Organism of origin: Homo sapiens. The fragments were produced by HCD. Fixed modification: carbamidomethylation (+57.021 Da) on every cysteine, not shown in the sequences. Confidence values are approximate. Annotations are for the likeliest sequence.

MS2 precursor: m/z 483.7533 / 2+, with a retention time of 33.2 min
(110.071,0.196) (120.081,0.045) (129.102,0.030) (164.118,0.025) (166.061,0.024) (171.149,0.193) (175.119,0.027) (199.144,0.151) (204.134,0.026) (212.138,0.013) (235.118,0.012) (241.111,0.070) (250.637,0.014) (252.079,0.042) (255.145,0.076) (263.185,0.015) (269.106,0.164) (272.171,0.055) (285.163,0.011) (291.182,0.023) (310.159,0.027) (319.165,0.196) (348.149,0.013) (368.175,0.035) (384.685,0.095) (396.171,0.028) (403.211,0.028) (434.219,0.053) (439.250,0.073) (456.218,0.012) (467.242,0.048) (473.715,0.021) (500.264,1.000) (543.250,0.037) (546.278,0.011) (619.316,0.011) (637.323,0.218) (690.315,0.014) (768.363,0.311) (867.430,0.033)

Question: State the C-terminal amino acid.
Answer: Arginine, i.e. R.

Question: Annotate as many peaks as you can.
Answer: {"y1": 175.119, "y2": 272.171, "y3": 403.211, "y4": 500.264, "y4++": 250.637, "y5": 637.323, "y5++": 319.165, "y6": 768.363, "y6++": 384.685, "y7": 867.430, "y7++": 434.219, "b2": 199.144, "b4": 467.242, "y2-NH3": 255.145, "a2": 171.149, "a4": 439.250, "int. HP": 235.118, "int. MH-CO": 241.111, "int. MH": 269.106, "int. VMH": 368.175, "immonium H": 110.071}

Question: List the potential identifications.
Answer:
- VVMHPMPR - almost certain